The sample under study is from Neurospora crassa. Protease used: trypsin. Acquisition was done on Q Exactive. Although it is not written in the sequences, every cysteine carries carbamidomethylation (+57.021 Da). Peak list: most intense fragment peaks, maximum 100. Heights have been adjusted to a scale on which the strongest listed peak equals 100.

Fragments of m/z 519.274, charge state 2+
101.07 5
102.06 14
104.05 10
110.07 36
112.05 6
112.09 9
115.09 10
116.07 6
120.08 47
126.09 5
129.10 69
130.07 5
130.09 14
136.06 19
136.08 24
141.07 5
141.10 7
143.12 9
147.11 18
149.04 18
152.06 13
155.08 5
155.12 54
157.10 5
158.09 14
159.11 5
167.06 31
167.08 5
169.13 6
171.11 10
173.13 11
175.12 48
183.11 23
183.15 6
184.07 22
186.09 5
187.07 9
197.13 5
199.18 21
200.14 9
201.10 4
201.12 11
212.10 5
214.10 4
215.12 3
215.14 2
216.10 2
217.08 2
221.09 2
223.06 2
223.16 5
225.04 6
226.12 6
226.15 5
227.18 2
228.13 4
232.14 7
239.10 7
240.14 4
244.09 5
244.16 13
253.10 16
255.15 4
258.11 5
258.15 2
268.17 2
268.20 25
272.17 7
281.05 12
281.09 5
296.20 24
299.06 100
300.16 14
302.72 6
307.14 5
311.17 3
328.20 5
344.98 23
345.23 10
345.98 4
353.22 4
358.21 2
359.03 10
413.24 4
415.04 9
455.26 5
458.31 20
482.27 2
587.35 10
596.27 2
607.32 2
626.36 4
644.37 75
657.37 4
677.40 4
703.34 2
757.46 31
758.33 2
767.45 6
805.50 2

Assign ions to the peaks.
102.06 imm. E | 112.09 imm. R-NH3 | 158.09 y1-NH3 | 175.12 y1 | 183.11 b2-H3PO4 | 215.12 y2-NH3 | 232.14 y2 | 253.10 a2 | 281.09 b2 | 296.20 b3-H3PO4 | 300.16 int(IGE) | 328.20 y3-NH3 | 345.23 y3 | 353.22 b4-H3PO4 | 413.24 int(IIGE) | 458.31 y4 | 482.27 b5-H3PO4 | 587.35 y5 | 626.36 y6-H2O | 644.37 y6 | 757.46 y7

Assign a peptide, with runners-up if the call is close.
S[Phospho]IIGELLGR, probability 99%